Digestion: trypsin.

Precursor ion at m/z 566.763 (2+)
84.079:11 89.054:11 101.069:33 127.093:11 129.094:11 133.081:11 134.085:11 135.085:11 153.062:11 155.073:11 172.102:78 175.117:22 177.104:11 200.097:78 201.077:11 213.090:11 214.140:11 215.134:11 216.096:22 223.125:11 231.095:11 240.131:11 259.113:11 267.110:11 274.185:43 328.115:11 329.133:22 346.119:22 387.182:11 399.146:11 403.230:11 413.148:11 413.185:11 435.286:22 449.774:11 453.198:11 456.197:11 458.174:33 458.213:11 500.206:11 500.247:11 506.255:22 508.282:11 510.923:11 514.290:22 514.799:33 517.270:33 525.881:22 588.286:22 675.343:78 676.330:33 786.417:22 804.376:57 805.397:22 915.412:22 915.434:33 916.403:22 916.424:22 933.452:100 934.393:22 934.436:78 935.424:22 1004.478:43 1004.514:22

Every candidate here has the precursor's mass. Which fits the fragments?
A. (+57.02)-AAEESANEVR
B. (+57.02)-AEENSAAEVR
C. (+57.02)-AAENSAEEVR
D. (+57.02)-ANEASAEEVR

(+57.02)-AAEESANEVR, option A.

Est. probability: 0.85
Identified fragments: {"175.117": "y(1) +R", "274.185": "y(2) +V", "403.230": "y(3) +E", "517.270": "y(4) +N", "588.286": "y(5) +A", "675.343": "y(6) +S", "804.376": "y(7) +E", "933.452": "y(8) +E", "1004.478": "y(9) +A", "200.097": "b(2) +(+57.02)-AA", "329.133": "b(3) +E", "458.174": "b(4) +E", "500.247": "y(4)-NH3", "915.412": "y(8)-H2O", "916.403": "y(8)-NH3", "458.213": "y(8)-H2O^2", "101.069": "a(1)", "172.102": "a(2)", "328.115": "internal EES-H2O", "346.119": "internal EES", "916.424": "y(8)-H2O 13C"}